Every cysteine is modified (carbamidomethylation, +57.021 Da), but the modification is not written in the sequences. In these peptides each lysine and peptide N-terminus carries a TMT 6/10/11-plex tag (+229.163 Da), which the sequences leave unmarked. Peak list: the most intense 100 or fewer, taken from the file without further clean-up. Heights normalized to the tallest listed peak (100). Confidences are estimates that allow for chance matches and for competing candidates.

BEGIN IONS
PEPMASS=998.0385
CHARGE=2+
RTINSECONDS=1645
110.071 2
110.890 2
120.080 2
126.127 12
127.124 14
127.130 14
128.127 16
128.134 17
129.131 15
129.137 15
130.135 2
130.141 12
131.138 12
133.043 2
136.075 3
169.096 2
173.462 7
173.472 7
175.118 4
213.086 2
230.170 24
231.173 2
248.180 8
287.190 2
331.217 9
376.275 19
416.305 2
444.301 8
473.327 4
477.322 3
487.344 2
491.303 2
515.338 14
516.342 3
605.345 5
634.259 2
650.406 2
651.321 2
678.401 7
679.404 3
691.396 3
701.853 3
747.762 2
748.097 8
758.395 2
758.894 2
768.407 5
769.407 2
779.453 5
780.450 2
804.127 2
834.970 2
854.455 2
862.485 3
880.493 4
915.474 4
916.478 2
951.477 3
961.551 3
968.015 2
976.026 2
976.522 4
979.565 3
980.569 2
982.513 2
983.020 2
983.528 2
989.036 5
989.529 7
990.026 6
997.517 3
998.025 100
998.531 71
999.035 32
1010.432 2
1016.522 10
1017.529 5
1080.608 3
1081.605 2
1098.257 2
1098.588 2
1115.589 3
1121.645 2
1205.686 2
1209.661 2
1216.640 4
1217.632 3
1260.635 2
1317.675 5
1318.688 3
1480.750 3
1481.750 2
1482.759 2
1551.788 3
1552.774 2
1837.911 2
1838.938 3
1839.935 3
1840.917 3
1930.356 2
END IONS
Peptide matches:
  TLAYTTVTFYNDK (probable)
Elemental formula: C87[13C]8H145N17[15N]2O27
Theoretical neutral mass: 1994.0766 Da
Mass error: -7.1 ppm
Intensity explained: 51%
Backbone bonds with an ion: 12 of 12
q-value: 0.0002
From protein: Thioesterase domain-containing protein (CTHT_0044730, G0S966)
Taxon: Chaetomium thermophilum
Residues whose order the peaks leave open: none
Fragment matches: Imm-F at 120.080; tag reporter at 126.127; tag reporter at 127.124; tag reporter at 127.130; tag reporter at 128.127; tag reporter at 128.134; tag reporter at 129.131; tag reporter at 129.137; tag reporter at 130.135; tag reporter at 130.141; tag reporter at 131.138; Imm-Y at 136.075; cleaved tag at 230.170; cleaved tag iso1 at 231.173; b1 at 331.217; y1 at 376.275; a2 at 416.305; b2 at 444.301; a3 at 487.344; y2 at 491.303; b3 at 515.338; b3 iso1 at 516.342; y3 at 605.345; a4 at 650.406; b4 at 678.401; b4 iso1 at 679.404; y4 at 768.407; y4 iso1 at 769.407; b5 at 779.453; b5 iso1 at 780.450; b6-18 at 862.485; b6 at 880.493; y5 at 915.474; y5 iso1 at 916.478; b7-18 at 961.551; b7 at 979.565; b7 iso1 at 980.569; p-18(2+) at 989.036; p-17(2+) at 989.529; p-17(2+) iso1 at 990.026; y6 at 1016.522; y6 iso1 at 1017.529; b8 at 1080.608; b8 iso1 at 1081.605; y7 at 1115.589; b9-18 at 1209.661; y8 at 1216.640; y9 at 1317.675; y9 iso1 at 1318.688; y10 at 1480.750; y10 iso1 at 1481.750; y10 iso2 at 1482.759; y11 at 1551.788

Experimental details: Organism of origin: Thermochaetoides thermophila. Experimental condition: strain: CGMCC 3.17990; material: mycelium; medium: CCM medium; time: 3 days growth; temperature: 30, 50 and 55 °C mixed in one TMT set; fraction: 15. The protease used was trypsin. Instrument: Q Exactive Plus, HCD.